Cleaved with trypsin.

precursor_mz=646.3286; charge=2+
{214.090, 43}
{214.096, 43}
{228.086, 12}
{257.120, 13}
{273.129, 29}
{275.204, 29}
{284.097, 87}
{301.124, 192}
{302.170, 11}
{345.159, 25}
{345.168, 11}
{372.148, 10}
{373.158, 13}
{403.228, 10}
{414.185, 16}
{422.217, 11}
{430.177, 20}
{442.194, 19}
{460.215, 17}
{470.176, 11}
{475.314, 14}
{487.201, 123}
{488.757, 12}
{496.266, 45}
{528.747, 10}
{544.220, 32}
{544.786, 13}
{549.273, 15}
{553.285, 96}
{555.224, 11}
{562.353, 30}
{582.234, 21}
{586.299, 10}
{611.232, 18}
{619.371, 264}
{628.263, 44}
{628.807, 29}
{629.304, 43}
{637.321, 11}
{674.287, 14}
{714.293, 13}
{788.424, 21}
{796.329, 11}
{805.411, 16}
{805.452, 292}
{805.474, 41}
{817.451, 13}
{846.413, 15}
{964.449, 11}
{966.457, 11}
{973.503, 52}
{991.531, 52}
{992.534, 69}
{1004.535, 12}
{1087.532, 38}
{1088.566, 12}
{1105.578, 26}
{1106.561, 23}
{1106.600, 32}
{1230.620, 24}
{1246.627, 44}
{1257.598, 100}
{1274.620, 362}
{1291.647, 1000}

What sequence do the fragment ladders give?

From precursor m/z 646.3286 and charge 2+, the neutral mass comes to 1290.643 Da.

y ions, from the C-terminus, starting at water plus a proton (19.018):
y2 275.204: +256.186 = perhaps K + K
y4 475.314: +200.110 = a gap that fits L/I + S, or T + V (order open)
y5 562.353: +87.039 = S
y6 619.371: +57.018 = G
y7 805.452: +186.081 = W
y8 991.531: +186.079 = W
y9 1105.578: +114.047 = N
How far from the last y ion to MH+? 186.07 = W

b series, N-terminal end first, starting from the mass of a proton (1.007):
b2 301.124: +300.117 = a gap that fits H + Y, or N + W (order open)
b3 487.201: +186.077 = W

From these steps alone: WNWWGS[gap 200.110][gap 256.186].

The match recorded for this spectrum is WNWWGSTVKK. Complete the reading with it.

200.110 = TV (calculated 200.116)
256.186 = KK (calculated 256.190)
Calculated mass 1290.651 Da; observed 1290.643 Da.

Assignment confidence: high
Assigned peaks:
ion	m/z
a2	273.129
y2	275.204
b2-NH3	284.097
b2	301.124
y7^2	403.228
b3-NH3	470.176
y4	475.314
b3	487.201
y8^2	496.266
y9-NH3^2	544.786
y9^2	553.285
y5	562.353
y6	619.371
precursor-H2O^2	637.321
y7-NH3	788.424
y7	805.452
y8-H2O	973.503
y8	991.531
y9-NH3	1088.566
y9	1105.578
precursor	1291.647